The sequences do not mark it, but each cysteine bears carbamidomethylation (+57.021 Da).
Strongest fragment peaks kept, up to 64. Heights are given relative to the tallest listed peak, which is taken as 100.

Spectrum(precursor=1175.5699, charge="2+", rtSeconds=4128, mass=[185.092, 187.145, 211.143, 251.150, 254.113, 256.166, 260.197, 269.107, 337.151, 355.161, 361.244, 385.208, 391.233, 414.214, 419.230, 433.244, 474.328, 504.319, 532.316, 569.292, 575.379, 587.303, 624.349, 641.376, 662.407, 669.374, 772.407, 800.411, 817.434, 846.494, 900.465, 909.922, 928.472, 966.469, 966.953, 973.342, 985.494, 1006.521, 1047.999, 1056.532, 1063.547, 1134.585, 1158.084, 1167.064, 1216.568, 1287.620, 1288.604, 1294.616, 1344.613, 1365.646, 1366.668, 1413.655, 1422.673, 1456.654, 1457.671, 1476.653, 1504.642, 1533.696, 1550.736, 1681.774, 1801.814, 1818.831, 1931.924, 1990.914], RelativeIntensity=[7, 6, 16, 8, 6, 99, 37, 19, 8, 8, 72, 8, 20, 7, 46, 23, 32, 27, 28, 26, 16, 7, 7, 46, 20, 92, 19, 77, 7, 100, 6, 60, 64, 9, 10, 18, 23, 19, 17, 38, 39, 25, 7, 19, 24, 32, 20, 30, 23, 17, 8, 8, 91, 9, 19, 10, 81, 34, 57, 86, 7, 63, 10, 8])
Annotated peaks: 260.197 y2 +LK; 361.244 y3 +T; 474.328 y4 +L; 575.379 y5 +T; 662.407 y6 +S; 846.494 y8 +PS; 1006.521 y9 +C; 1063.547 y10 +G; 1134.585 y11 +A; 1294.616 y12 +C; 1365.646 y13 +A; 1422.673 y14 +G; 1550.736 y15 +Q; 1681.774 y16 +M; 1818.831 y17 +H; 909.922 y17(2+); 1931.924 y18 +L; 966.469 y18(2+); 1047.999 y19(2+) +Y; 256.166 b3 +GVV; 419.230 b4 +Y; 532.316 b5 +L; 669.374 b6 +H; 800.411 b7 +M; 928.472 b8 +Q; 985.494 b9 +G; 1056.532 b10 +A; 1216.568 b11 +C; 1344.613 b13 +AG; 1504.642 b14 +C; 1533.696 y15-NH3; 1801.814 y17-NH3; 391.233 a4; 504.319 a5; 641.376 a6; 1476.653 a14; 1167.064 precursor-NH3(2+); 185.092 internal-PS; 251.150 internal-LH; 269.107 internal-HM; 414.214 internal-YLH; 587.303 internal-PSSTLT
Best candidate: GVVYLHMQGACAGCPSSTLTLK
Assignment confidence: near certain, 99%
Mods: only the fixed ones
Chemical formula: C100H164N28O31S3
Calculated mass: 2349.1279 Da
Backbone bonds with an ion: 17 of 21
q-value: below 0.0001
Organism: Paracoccus denitrificans
Order taken from the database: G1-V3, P15-S16, L21-K22

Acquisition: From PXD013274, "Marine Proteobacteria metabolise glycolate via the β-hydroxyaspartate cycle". Origin (species): Paracoccus denitrificans PD1222. Mid-exponential cells in minimal medium with succinate or glycolate; SDS lysis with heat and sonication, TCEP reduction, iodoacetamide alkylation, SP3 cleanup, trypsin digestion, C18 desalting; LC-MS/MS on Q Exactive. Conditions of this sample: strain: PD1222; material: cells; time: mid-exponential phase; extract: SDS lysate, tryptic peptides (SP3). Protease for the digest: trypsin. Run on Q Exactive.